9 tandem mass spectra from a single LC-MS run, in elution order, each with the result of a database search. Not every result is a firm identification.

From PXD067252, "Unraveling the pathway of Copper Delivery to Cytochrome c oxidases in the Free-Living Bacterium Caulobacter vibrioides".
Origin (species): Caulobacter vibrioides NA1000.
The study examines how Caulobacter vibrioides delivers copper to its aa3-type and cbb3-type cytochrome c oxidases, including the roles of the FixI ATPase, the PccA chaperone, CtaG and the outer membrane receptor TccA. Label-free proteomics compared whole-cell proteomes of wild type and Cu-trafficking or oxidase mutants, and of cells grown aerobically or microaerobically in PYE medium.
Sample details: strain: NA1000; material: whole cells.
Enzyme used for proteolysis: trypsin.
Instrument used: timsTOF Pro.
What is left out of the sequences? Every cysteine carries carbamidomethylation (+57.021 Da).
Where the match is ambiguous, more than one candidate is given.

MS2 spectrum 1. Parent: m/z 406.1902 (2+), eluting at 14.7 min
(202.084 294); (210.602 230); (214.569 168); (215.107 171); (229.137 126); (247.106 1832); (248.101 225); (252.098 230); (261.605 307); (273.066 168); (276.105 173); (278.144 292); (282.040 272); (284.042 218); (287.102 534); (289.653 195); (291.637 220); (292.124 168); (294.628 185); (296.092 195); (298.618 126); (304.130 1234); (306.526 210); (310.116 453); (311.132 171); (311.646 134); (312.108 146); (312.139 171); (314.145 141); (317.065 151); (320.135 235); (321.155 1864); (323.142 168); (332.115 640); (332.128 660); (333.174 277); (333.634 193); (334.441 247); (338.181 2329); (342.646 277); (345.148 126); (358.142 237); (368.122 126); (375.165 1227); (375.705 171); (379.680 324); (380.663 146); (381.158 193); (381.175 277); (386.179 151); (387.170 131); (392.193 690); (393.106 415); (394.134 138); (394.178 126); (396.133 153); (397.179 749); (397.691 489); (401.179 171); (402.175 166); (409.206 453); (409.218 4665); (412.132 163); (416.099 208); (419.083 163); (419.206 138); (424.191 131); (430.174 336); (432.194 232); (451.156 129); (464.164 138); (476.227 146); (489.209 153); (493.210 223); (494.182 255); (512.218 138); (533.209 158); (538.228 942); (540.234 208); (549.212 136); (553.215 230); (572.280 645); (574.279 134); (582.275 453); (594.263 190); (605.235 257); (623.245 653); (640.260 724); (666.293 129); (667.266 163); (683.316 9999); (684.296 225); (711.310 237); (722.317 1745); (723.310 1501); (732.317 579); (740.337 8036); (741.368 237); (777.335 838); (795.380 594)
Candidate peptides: unidentified

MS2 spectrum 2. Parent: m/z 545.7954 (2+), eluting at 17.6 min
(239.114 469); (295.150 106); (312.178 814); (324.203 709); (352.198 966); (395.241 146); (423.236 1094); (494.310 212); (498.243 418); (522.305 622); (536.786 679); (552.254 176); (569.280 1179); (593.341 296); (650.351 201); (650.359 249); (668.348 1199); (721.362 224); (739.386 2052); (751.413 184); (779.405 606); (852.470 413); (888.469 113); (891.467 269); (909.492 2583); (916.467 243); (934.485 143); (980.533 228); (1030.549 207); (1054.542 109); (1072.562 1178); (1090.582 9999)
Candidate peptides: not identified

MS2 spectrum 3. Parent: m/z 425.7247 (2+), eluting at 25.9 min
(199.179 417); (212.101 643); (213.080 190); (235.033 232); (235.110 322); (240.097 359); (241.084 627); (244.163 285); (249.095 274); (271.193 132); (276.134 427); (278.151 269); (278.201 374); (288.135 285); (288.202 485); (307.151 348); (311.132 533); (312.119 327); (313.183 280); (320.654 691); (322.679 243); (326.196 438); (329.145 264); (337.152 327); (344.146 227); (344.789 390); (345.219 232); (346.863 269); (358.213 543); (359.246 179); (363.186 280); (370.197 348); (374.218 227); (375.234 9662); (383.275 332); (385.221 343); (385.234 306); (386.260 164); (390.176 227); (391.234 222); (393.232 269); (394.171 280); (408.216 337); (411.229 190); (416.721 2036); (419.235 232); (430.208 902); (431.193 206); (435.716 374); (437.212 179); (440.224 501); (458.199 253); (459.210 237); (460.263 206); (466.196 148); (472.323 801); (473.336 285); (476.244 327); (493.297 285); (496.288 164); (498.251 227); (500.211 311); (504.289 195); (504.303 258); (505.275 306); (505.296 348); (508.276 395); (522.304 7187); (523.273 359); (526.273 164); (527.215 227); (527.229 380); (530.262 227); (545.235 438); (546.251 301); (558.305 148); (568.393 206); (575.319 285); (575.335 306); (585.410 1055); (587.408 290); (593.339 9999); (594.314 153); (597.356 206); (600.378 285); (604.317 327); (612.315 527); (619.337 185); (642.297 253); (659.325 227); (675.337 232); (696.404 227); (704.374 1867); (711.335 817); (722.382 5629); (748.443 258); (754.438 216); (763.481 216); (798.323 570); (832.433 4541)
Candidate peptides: no peptide assigned

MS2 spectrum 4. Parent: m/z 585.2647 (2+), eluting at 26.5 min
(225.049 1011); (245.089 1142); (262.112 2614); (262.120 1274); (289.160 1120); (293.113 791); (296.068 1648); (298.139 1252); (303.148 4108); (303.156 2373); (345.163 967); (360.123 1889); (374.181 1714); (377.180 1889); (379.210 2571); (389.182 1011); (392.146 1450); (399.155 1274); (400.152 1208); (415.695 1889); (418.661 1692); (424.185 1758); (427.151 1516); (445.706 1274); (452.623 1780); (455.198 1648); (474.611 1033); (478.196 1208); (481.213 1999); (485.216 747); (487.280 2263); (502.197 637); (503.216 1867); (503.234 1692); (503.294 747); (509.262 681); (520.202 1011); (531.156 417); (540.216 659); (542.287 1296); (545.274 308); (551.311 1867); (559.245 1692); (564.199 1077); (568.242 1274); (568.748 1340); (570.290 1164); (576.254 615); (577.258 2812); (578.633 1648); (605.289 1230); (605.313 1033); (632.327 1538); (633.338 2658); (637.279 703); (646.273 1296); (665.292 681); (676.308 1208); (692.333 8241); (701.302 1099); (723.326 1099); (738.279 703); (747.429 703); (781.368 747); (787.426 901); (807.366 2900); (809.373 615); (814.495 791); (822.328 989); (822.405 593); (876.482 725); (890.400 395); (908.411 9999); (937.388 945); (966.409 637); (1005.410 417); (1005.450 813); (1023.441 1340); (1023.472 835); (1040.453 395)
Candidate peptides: none found

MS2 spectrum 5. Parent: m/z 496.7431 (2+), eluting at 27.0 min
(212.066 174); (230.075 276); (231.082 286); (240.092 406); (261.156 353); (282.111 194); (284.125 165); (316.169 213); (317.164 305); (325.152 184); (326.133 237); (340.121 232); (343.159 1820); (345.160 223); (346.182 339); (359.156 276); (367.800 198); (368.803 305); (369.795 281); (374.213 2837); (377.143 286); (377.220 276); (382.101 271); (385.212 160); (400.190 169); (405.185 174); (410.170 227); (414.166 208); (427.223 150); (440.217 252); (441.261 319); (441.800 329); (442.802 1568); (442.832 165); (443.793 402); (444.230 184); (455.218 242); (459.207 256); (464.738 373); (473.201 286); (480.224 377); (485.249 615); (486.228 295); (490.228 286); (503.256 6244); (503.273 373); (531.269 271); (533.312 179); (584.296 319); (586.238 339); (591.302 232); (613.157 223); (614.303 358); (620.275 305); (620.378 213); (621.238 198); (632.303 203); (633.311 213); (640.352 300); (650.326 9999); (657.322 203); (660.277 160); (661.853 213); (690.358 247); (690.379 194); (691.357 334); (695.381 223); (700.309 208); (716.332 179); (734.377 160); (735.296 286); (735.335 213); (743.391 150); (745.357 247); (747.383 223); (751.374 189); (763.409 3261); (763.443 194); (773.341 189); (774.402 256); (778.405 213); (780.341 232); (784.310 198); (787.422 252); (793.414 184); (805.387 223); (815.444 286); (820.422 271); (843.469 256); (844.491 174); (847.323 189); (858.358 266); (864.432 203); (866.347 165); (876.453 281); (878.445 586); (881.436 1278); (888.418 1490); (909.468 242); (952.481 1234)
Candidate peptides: no reliable match

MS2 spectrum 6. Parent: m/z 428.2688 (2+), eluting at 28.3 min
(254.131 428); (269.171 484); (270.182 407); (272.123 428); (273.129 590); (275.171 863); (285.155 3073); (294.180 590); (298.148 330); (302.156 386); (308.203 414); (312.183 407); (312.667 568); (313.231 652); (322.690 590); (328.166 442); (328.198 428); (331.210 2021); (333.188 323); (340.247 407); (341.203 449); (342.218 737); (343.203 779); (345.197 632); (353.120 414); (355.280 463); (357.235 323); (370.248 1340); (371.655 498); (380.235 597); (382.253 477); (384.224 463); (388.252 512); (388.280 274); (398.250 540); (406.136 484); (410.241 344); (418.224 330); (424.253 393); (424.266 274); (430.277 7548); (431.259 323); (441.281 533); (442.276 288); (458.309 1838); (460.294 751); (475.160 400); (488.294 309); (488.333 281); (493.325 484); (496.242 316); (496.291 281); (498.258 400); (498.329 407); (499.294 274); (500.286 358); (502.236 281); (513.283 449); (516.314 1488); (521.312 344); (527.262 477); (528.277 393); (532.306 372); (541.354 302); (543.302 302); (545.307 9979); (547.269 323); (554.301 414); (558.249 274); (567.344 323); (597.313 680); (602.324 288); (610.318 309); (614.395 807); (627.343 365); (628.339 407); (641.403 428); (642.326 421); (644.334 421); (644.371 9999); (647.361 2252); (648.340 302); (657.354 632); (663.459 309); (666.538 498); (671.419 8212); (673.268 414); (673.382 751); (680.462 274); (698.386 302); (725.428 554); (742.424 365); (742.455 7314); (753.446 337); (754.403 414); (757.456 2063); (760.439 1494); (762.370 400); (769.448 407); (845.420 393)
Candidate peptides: no peptide assigned

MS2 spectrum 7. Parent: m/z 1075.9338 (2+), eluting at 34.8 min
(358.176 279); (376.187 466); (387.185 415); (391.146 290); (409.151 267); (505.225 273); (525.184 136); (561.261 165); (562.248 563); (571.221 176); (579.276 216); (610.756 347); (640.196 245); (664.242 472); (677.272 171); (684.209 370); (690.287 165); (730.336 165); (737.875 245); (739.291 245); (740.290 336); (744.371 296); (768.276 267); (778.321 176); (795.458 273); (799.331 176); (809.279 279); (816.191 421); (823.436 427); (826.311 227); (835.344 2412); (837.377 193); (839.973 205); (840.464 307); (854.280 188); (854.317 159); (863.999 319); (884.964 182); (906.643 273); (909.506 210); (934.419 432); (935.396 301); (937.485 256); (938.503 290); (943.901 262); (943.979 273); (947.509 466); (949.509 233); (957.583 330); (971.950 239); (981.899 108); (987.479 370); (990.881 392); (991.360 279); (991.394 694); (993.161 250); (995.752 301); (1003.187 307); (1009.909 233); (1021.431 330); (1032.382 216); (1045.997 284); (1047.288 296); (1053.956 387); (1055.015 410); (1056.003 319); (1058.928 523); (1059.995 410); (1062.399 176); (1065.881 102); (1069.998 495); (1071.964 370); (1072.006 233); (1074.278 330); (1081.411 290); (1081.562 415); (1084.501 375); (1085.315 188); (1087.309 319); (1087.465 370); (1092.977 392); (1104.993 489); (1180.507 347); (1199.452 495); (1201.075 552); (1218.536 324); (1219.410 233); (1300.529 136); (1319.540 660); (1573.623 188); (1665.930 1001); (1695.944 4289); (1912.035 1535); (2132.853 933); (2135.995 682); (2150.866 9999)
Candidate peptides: no confident match

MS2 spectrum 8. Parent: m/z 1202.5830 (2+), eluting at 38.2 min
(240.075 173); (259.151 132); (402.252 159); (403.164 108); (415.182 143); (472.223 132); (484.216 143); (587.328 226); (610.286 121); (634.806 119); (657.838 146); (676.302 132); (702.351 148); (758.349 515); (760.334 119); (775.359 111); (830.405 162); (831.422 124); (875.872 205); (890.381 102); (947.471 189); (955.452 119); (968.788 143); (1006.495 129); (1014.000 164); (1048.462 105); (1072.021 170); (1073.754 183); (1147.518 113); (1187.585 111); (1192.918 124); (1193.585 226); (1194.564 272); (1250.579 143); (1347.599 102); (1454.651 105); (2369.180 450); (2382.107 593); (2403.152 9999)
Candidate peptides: no confident match

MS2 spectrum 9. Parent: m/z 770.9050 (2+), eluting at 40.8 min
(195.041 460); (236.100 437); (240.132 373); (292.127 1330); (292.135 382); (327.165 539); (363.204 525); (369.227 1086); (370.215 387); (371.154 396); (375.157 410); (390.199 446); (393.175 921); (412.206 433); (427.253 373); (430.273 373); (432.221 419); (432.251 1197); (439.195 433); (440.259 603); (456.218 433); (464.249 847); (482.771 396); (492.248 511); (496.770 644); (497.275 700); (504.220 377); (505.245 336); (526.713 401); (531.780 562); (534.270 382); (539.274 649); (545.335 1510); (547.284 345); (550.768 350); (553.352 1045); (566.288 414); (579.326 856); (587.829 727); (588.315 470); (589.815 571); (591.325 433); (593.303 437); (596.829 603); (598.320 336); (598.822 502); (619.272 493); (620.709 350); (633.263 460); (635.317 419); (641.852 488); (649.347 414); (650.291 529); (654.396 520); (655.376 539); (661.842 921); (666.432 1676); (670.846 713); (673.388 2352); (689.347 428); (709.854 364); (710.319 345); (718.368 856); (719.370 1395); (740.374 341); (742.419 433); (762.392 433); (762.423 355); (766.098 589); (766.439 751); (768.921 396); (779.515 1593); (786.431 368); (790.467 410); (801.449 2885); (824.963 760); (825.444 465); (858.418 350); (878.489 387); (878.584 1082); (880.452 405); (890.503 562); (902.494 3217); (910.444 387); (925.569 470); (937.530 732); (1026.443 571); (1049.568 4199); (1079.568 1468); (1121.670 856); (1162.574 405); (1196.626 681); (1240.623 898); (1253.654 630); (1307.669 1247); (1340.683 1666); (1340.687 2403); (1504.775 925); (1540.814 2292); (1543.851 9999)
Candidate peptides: no peptide assigned
Seems to contain ions of: RVDAVISHNSIDQVILIAPPR, 3+, precursor 771.77. Ions: 369.227 (y3) | 440.259 (y4) | 654.396 (b6) | 666.432 (y6) | 779.515 (y7) | 878.489 (b8) | 878.584 (y8) | 1121.670 (y10) | 1307.669 (b12)